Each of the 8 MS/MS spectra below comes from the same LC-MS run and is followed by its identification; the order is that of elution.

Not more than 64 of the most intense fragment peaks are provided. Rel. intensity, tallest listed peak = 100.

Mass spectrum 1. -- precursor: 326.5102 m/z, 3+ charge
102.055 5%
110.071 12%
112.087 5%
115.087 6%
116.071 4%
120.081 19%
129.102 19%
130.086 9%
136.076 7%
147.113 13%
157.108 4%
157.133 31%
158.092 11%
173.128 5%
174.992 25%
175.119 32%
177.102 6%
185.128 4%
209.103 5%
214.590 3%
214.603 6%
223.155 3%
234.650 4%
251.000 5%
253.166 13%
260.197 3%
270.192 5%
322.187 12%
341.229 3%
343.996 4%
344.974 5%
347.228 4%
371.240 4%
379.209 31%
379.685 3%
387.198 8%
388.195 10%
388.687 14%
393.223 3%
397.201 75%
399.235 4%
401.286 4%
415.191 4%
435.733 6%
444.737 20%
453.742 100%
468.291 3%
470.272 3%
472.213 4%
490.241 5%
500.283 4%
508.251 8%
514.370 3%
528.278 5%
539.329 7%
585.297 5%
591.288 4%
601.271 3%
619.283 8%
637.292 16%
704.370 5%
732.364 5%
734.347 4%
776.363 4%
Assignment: AIREDAFR
Probability: 0.99
PTMs: none; Theoretical neutral mass: 976.5090 Da; Backbone bonds with an ion: 7 of 7
Peaks accounted for: 102.06 -> immonium E, 112.09 -> immonium R-NH3, 120.08 -> immonium F, 157.11 -> y1-H2O, 157.13 -> a2, 158.09 -> y1-NH3, 175.12 -> y1, 185.13 -> b2, 270.19 -> internal IR, 322.19 -> y2, 341.23 -> b3, 388.20 -> y6-H2O 2+, 388.69 -> y6-NH3 2+, 393.22 -> y3, 397.20 -> y6 2+, 399.24 -> internal IRE, 444.74 -> y7-H2O 2+, 453.74 -> y7 2+, 470.27 -> b4, 472.21 -> internal REDA, 490.24 -> y4-H2O, 508.25 -> y4, 585.30 -> b5, 619.28 -> y5-H2O, 637.29 -> y5, 776.36 -> y6-NH3

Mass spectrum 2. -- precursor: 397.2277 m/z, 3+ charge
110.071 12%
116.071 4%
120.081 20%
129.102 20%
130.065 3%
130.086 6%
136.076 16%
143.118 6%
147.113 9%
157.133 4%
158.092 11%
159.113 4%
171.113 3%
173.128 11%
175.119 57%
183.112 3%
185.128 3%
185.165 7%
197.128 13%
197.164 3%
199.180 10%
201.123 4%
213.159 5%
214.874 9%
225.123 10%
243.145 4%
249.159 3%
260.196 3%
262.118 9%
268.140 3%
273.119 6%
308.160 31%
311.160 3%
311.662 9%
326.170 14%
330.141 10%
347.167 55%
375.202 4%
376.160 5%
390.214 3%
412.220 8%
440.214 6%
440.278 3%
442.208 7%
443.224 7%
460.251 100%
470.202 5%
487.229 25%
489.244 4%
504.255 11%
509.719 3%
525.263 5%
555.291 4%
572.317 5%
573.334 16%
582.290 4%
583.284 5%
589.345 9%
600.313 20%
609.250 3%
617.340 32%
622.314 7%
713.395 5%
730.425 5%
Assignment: KNFNLLIGDR
Probability: 0.99
PTMs: none; Theoretical neutral mass: 1188.6615 Da; Backbone bonds with an ion: 7 of 9
Peaks accounted for: 120.08 -> immonium F, 143.12 -> internal IG-CO, 158.09 -> y1-NH3, 171.11 -> internal IG, 175.12 -> y1, 243.15 -> b2, 262.12 -> internal NF, 273.12 -> y2-NH3, 330.14 -> y3-NH3, 347.17 -> y3, 375.20 -> internal FNL, 376.16 -> internal NFN, 390.21 -> b3, 443.22 -> y4-NH3, 460.25 -> y4, 487.23 -> b4-NH3, 489.24 -> internal NFNL, 504.26 -> b4, 573.33 -> y5, 589.35 -> a5, 600.31 -> b5-NH3, 617.34 -> b5, 713.40 -> b6-NH3, 730.43 -> b6

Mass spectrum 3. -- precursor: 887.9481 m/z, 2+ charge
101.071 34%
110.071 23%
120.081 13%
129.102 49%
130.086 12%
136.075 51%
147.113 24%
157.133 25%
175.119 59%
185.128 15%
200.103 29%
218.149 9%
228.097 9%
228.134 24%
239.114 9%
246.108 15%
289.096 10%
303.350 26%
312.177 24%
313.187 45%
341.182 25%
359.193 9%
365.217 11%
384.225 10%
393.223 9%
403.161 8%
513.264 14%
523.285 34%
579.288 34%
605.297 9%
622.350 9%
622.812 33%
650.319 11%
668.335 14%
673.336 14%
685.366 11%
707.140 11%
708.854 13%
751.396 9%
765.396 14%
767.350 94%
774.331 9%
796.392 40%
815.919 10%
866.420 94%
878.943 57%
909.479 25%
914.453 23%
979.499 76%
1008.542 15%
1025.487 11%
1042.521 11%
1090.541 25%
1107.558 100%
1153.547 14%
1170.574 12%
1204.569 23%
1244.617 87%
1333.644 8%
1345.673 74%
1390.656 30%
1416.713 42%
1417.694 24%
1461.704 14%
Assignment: SGTLATHQIVGMGEAFR
Probability: 0.99
PTMs: none; Theoretical neutral mass: 1773.8832 Da; Backbone bonds with an ion: 12 of 16
Peaks accounted for: 101.07 -> immonium Q, 110.07 -> immonium H, 120.08 -> immonium F, 157.13 -> internal LA-CO, 175.12 -> y1, 185.13 -> internal LA, 228.10 -> b3-H2O, 239.11 -> internal TH, 246.11 -> b3, 341.18 -> b4-H2O, 359.19 -> b4, 393.22 -> y3, 513.26 -> b6-H2O, 579.29 -> y5, 622.81 -> y11 2+, 650.32 -> b7-H2O, 668.34 -> b7, 673.34 -> y12 2+, 708.85 -> y13 2+, 765.40 -> y14 2+, 767.35 -> y7, 796.39 -> b8, 815.92 -> y15 2+, 866.42 -> y8, 878.94 -> precursor-H2O 2+, 909.48 -> b9, 979.50 -> y9, 1008.54 -> b10, 1090.54 -> y10-NH3, 1107.56 -> y10, 1244.62 -> y11, 1345.67 -> y12, 1416.71 -> y13

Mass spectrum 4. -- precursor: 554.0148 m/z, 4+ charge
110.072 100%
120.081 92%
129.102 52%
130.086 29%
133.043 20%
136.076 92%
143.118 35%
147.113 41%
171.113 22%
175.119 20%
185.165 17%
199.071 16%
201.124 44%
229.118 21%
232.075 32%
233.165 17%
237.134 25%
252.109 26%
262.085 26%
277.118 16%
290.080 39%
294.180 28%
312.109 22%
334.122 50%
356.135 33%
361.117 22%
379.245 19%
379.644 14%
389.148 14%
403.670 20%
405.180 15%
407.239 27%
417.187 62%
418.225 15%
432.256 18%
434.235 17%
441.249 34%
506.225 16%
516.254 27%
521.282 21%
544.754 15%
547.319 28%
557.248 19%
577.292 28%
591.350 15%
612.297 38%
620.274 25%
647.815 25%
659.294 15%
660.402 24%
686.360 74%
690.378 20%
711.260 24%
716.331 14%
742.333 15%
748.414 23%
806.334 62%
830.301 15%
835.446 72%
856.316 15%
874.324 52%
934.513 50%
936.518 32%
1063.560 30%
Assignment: M(+15.99)KETNADLAC(+57.02)EVSGHIFFK
Probability: 0.99
PTMs: oxidation on M1 and carbamidomethylation on C10; Theoretical neutral mass: 2212.0293 Da; Backbone bonds with an ion: 13 of 18
Peaks accounted for: 110.07 -> immonium H, 120.08 -> immonium F, 129.10 -> y1-H2O, 130.09 -> y1-NH3, 133.04 -> immonium C(cam), 147.11 -> y1, 294.18 -> y2, 361.12 -> internal AC(+57.02)E, 389.15 -> internal C(+57.02)EV, 403.67 -> b7 2+, 405.18 -> b3, 418.23 -> y7 2+, 441.25 -> y3, 506.23 -> b4, 612.30 -> y10 2+, 620.27 -> b5, 647.82 -> y11 2+, 742.33 -> b7-CH4SO, 748.41 -> y6, 806.33 -> b7, 835.45 -> y7, 934.51 -> y8, 1063.56 -> y9

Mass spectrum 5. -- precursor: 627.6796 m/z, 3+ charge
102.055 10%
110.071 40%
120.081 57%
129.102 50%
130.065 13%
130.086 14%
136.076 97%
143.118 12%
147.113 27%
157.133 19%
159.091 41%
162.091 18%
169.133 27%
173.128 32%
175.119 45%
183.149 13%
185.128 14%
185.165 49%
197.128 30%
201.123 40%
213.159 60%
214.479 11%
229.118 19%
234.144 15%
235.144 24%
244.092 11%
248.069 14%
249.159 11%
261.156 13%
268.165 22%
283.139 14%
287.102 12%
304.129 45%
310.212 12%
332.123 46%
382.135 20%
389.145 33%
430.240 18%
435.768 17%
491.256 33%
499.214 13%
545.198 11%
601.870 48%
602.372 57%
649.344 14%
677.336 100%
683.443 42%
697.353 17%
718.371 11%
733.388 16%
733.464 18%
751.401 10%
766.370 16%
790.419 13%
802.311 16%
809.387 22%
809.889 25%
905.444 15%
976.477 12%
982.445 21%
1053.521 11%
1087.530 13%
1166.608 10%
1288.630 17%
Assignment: IIVPVAPSQADIWSTQR
Probability: 0.90
PTMs: none; Theoretical neutral mass: 1880.0156 Da; Backbone bonds with an ion: 7 of 16
Peaks accounted for: 159.09 -> immonium W, 175.12 -> y1, 491.26 -> y4, 677.34 -> y5, 790.42 -> y6, 905.44 -> y7, 976.48 -> y8, 1288.63 -> y11

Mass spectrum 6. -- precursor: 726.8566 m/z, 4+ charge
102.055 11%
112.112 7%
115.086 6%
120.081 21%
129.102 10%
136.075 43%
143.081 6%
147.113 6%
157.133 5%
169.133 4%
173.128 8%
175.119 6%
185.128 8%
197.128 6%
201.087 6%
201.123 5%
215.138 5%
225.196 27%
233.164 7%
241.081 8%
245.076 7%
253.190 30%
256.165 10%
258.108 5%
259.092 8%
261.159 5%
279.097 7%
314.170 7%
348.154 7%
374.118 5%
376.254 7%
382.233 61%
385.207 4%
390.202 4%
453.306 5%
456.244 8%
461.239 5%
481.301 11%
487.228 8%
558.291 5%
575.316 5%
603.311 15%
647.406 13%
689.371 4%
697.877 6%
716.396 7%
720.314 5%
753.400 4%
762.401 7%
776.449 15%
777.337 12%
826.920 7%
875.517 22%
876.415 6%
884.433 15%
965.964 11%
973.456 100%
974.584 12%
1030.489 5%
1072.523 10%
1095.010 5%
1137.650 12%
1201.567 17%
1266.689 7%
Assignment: AALAEFIEEYDEEQEYVVEGTITKK
Probability: 0.99
PTMs: none; Theoretical neutral mass: 2903.3964 Da; Backbone bonds with an ion: 19 of 24
Peaks accounted for: 102.06 -> immonium E, 115.09 -> a2, 120.08 -> immonium F, 129.10 -> y1-H2O, 136.08 -> immonium Y, 143.08 -> b2, 147.11 -> y1, 256.17 -> b3, 314.17 -> internal LAE, 348.15 -> internal AEF, 374.12 -> internal DEE, 376.25 -> y3, 385.21 -> internal ALAE, 390.20 -> internal EFI, 456.24 -> b5, 461.24 -> internal LAEF, 575.32 -> a6, 603.31 -> b6, 647.41 -> y6, 689.37 -> y12-NH3 2+, 697.88 -> y12 2+, 716.40 -> b7, 753.40 -> y13-H2O 2+, 762.40 -> y13 2+, 776.45 -> y7, 826.92 -> y14 2+, 875.52 -> y8, 884.43 -> y15 2+, 965.96 -> y16 2+, 974.58 -> y9, 1030.49 -> y17 2+, 1095.01 -> y18 2+, 1137.65 -> y10, 1266.69 -> y11

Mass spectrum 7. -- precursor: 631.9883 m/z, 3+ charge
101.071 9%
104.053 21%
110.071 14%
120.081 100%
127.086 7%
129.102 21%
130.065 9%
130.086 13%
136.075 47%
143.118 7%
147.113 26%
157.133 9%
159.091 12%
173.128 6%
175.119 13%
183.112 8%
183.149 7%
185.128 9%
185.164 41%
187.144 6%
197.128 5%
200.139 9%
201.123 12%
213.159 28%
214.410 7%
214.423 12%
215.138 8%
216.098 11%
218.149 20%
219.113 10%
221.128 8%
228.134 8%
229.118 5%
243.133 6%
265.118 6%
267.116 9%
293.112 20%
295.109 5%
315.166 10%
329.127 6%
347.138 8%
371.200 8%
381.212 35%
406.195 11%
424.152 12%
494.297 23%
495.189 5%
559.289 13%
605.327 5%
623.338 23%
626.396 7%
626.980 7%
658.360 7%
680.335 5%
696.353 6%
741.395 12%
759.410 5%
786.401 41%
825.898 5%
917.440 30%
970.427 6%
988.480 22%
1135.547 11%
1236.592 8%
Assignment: VLMSQVTFAMYEIYAK
Probability: 0.99
PTMs: none; Theoretical neutral mass: 1892.9416 Da; Backbone bonds with an ion: 12 of 15
Peaks accounted for: 101.07 -> immonium Q, 104.05 -> immonium M, 120.08 -> immonium F, 129.10 -> y1-H2O, 130.09 -> y1-NH3, 136.08 -> immonium Y, 147.11 -> y1, 185.16 -> a2, 200.14 -> y2-H2O, 201.12 -> y2-NH3, 213.16 -> b2, 215.14 -> internal EI-CO, 216.10 -> internal SQ, 218.15 -> y2, 219.11 -> internal FA, 228.13 -> internal QV, 243.13 -> internal EI, 265.12 -> internal YE-CO, 267.12 -> internal MY-CO, 293.11 -> internal YE, 295.11 -> internal MY, 315.17 -> internal SQV, 329.13 -> internal MSQ-H2O, 347.14 -> internal MSQ, 381.21 -> y3, 406.20 -> internal YEI, 424.15 -> internal MYE, 494.30 -> y4, 495.19 -> internal AMYE, 559.29 -> b5, 605.33 -> y5-H2O, 623.34 -> y5, 658.36 -> b6, 741.40 -> b7-H2O, 759.41 -> b7, 786.40 -> y6, 917.44 -> y7, 988.48 -> y8, 1135.55 -> y9, 1236.59 -> y10

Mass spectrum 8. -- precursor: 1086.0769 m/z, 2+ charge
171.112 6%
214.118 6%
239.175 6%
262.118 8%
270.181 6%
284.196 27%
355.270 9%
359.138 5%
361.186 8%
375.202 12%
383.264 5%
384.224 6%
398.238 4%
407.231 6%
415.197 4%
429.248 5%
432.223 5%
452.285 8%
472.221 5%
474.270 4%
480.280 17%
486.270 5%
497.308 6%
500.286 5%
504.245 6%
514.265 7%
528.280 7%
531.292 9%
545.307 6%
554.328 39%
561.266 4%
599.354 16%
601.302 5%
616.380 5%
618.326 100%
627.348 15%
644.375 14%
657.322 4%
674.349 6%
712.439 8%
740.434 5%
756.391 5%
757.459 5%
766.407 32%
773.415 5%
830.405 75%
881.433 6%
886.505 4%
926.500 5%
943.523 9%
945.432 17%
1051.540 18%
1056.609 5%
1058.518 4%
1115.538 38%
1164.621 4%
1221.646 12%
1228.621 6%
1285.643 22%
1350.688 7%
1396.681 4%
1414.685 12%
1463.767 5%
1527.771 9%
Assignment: IGLVNFLEGIGIDPDPNM(+15.99)IK
Probability: 0.99
PTMs: oxidation on M18; Theoretical neutral mass: 2170.1344 Da; Backbone bonds with an ion: 14 of 19
Peaks accounted for: 171.11 -> b2, 214.12 -> internal VN, 262.12 -> internal NF, 270.18 -> internal GLV, 284.20 -> b3, 355.27 -> a4, 359.14 -> internal PNM(+15.99), 361.19 -> internal VNF, 375.20 -> internal NFL, 383.26 -> b4, 384.22 -> internal GLVN, 407.23 -> y3, 472.22 -> internal PNM(+15.99)I, 474.27 -> internal LVNF, 480.28 -> b5-NH3, 497.31 -> b5, 504.25 -> y4-NH3, 554.33 -> y5-CH4SO, 601.30 -> y5-NH3, 616.38 -> a6, 618.33 -> y5, 627.35 -> b6-NH3, 644.38 -> b6, 740.43 -> b7-NH3, 757.46 -> b7, 766.41 -> y7-CH4SO, 830.41 -> y7, 881.43 -> y8-CH4SO, 886.51 -> b8, 926.50 -> b9-NH3, 943.52 -> b9, 945.43 -> y8, 1051.54 -> y10-CH4SO, 1056.61 -> b10, 1058.52 -> y9, 1115.54 -> y10, 1164.62 -> y11-CH4SO, 1221.65 -> y12-CH4SO, 1228.62 -> y11, 1285.64 -> y12, 1350.69 -> y13-CH4SO, 1396.68 -> y13-H2O, 1414.69 -> y13, 1463.77 -> y14-CH4SO, 1527.77 -> y14

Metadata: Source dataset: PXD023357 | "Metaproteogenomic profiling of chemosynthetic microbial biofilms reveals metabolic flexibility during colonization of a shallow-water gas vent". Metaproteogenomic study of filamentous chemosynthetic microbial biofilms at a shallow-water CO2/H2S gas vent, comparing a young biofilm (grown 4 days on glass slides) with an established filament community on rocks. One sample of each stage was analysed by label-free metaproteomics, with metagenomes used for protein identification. Sample details: organism: microbial mat metagenome (Epsilon- and Gammaproteobacteria); material: filamentous microbial biofilm; setting: shallow-water marine gas vent, about 3 m depth; extract: total protein, Laemmli buffer and urea, in-gel trypsin digest; method: label-free nanoLC-MS/MS, C18, Q Exactive HF, data-dependent acquisition. Protein cleavage by trypsin.